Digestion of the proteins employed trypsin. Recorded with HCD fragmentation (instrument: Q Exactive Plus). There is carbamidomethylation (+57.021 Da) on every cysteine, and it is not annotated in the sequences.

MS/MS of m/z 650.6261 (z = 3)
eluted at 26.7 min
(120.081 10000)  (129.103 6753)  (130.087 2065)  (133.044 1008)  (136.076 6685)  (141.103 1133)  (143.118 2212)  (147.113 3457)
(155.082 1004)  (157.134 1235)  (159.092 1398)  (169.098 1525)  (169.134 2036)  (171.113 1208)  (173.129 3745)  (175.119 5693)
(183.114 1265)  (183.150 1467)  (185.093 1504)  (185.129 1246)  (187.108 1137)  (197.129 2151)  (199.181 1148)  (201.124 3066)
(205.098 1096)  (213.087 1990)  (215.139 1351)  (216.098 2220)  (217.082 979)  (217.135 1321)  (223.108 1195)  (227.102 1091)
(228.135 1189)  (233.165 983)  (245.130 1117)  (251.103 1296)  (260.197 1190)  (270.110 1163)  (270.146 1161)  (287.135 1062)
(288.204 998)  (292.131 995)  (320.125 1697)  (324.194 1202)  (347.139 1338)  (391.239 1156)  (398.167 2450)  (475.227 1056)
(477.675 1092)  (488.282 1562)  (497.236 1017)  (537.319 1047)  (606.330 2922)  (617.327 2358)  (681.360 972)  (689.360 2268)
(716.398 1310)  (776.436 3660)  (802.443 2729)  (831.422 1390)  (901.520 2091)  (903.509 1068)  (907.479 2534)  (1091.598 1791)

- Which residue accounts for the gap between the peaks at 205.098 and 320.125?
  gap=115.027; residue=aspartate (D); residue mass=115.027

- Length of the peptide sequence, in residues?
  17 amino acid residues.

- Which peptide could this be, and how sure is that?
  FGDYQCNSAMGISQMLK (high)

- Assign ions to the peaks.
  immonium F 120.081, y1-H2O 129.103, y1-NH3 130.087, immonium C(cam) 133.044, immonium Y 136.076, y1 147.113, b2 205.098, y2 260.197, a3 292.131, b3 320.125, int. SQM 347.139, y3 391.239, y5 606.330, y7 776.436, y8 907.479

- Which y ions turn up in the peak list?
  y1, y2, y3, y5, y7 and y8.

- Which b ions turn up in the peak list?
  b2 and b3.